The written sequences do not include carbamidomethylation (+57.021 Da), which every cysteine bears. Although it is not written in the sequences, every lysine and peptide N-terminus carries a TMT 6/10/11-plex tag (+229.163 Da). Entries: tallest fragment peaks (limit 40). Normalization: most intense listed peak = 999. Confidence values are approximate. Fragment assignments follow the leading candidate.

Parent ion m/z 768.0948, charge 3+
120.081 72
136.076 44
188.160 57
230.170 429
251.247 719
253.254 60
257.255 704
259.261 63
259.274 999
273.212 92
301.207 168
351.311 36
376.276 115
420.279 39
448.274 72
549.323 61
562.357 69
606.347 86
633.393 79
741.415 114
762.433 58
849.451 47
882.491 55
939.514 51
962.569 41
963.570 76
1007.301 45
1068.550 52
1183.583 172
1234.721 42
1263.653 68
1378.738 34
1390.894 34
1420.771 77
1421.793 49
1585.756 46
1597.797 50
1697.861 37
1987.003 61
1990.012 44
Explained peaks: 376.276 [y1 +K], 562.357 [y2 +W], 633.393 [y3 +A], 762.433 [y4 +E], 1234.721 [y6 +DK], 1420.771 [y8 +GE], 301.207 [b1 +A], 448.274 [b2 +F], 549.323 [b3 +T], 606.347 [b4 +G], 882.491 [b6 +YL], 939.514 [b7 +G], 1068.550 [b8 +E], 1183.583 [b9 +D], 273.212 [a1], 420.279 [a2], 120.081 [F immonium], 136.076 [Y immonium], 230.170 [intact tag]
Possible identities:
- AFTGYLGEDKEAWK	99%
Mods: only the fixed ones
Calculated mass: 2301.2614 Da
Share of listed intensity explained: 35%
Bonds covered: 12 of 13
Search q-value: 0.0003
From protein: S-formylglutathione hydrolase (MGAL_10B010033, A0A8B6ED11)
Residues: 38-51
Neutral mass: 2301.263 Da

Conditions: The sample comes from Mytilus galloprovincialis. Sample details: run type: fraction series; material: gills; mixed conditions: control, solvent control (acetone) and TDCPP 10 µg/L at 7 and 28 days; extract: high pH reversed-phase peptide fraction; fraction: fraction 6. Protease: trypsin. For these measurements the instrument was LTQ Orbitrap Elite.